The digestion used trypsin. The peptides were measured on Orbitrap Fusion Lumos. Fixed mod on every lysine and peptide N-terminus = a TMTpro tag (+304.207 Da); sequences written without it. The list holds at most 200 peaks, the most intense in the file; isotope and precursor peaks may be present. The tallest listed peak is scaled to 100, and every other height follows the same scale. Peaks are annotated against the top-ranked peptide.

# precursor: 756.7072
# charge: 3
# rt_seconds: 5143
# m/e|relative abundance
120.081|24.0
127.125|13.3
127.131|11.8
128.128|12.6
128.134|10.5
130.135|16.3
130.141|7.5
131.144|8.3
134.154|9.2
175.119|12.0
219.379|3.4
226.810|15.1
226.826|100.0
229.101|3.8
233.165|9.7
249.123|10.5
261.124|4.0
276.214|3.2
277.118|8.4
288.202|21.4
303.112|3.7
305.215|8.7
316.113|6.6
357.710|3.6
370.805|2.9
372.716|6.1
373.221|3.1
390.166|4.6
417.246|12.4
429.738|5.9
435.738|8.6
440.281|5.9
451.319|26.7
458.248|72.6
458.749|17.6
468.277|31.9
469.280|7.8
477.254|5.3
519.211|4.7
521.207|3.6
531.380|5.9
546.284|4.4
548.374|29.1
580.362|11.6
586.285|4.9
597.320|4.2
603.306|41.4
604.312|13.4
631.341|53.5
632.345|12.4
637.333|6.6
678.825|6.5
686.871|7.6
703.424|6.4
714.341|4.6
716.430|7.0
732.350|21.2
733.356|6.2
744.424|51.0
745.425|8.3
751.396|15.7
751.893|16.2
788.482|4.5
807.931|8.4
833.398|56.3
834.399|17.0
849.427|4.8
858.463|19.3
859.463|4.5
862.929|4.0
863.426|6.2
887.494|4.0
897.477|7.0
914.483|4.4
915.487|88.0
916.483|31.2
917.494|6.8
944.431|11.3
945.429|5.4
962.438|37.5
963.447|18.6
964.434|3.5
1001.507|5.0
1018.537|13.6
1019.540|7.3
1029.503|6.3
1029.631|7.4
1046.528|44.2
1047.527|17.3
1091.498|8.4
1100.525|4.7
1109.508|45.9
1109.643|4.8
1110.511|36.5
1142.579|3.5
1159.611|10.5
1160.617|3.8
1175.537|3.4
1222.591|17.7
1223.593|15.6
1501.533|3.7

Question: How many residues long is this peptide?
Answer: It has 16 residues.

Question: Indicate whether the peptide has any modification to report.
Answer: None to report.

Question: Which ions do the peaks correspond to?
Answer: 175.119 y1 | 288.202 y2 | 417.246 y3 | 546.284 y4 | 603.306 y5 | 732.350 y6 | 833.398 y7 | 962.438 y8 | 1109.508 y9 | 1222.591 y10 | 468.277 b1 | 631.341 b2 | 744.424 b3 | 858.463 b4 | 915.487 b5 | 1046.528 b6 | 1159.611 b7 | 586.285 y5-NH3 | 714.341 y6-H2O | 944.431 y8-H2O | 1091.498 y9-H2O | 897.477 b5-H2O | 1029.503 b6-NH3 | 1142.579 b7-NH3 | 440.281 a1 | 716.430 a3 | 887.494 a5 | 1018.537 a6 | 249.123 int. FE-CO | 277.118 int. FE | 303.112 int. NGM | 316.113 int. EGE | 120.081 immonium F | 305.215 intact tag | 127.125 reporter | 127.131 reporter | 128.128 reporter | 128.134 reporter | 130.135 reporter | 130.141 reporter | 131.144 reporter | 134.154 reporter | 469.280 b1 iso1 | 604.312 y5 iso1 | 632.345 b2 iso1 | 733.356 y6 iso1 | 745.425 b3 iso1 | 834.399 y7 iso1 | 859.463 b4 iso1 | 916.483 b5 iso1 | 917.494 b5 iso2 | 945.429 y8-H2O iso1 | 963.447 y8 iso1 | 1019.540 a6 iso1 | 1047.527 b6 iso1 | 1110.511 y9 iso1 | 1160.617 b7 iso1 | 1223.593 y10 iso1

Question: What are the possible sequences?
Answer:
* YYLNGMLFETEGEELR	99%

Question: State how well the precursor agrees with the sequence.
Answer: Calculation gives m/z 756.7108, hence an error of -4.7 ppm.

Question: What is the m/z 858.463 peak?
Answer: The signal at m/z 858.463 is annotated b4: the first 4 residues (YYLN), charge 1+.

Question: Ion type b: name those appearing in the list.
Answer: b1, b2, b3, b4, b5, b6 and b7.

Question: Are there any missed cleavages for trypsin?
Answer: The peptide contains none.